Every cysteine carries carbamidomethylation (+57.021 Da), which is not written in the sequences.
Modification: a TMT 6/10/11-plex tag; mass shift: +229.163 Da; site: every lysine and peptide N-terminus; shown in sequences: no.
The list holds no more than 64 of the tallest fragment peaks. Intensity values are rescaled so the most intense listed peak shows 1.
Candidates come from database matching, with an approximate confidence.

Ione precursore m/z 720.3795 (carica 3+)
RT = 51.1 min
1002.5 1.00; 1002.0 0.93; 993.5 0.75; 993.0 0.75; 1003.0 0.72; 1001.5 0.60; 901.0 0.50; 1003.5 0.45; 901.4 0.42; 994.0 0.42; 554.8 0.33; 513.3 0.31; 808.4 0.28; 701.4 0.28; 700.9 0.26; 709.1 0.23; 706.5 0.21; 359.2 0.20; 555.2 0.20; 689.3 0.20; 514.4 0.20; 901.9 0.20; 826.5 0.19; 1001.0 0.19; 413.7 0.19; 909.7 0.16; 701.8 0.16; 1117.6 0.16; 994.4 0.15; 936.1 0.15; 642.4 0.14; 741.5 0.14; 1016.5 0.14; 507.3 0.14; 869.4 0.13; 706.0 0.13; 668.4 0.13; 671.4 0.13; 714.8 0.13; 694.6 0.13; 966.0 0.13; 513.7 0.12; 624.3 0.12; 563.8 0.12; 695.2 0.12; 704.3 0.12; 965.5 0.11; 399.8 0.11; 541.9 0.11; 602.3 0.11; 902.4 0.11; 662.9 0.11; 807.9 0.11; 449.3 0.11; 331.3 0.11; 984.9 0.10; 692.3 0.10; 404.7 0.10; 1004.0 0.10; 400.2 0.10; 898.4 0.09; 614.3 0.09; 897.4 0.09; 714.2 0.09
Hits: {"EWGSHAQTFQVQSIRR": 0.99}
Mods: only the fixed ones
Formula: C92[13C]4H148N29[15N]O27
Precursor error: -3.1 ppm
Explained intensity: 28%
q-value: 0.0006
Protein's organism: Bos taurus
Peak labels: [(331.3, "y2"), (359.2, "b1"), (413.7, "b5²⁺"), (449.3, "b6²⁺"), (513.3, "b7²⁺"), (554.8, "b8-H2O²⁺"), (563.8, "b8²⁺"), (602.3, "b3"), (642.4, "y5-NH3"), (671.4, "b4-H2O"), (689.3, "b4"), (701.4, "b10²⁺"), (741.5, "y6-NH3"), (807.9, "y14²⁺"), (826.5, "b5"), (869.4, "y7-NH3 or a6"), (897.4, "b6"), (901.0, "y15²⁺"), (993.5, "b15²⁺")]

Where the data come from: Species listed for the study: Homo sapiens and Bos taurus. The sample: material: eye lens; extract: tryptic peptides, high-pH reversed-phase fraction; fraction: 4. The peptides come from proteins digested with trypsin. The peptide ions were fragmented by CID; the mass spectrometer was Orbitrap Fusion Lumos. Fragment masses are of low resolution, good to about 0.5 m/z.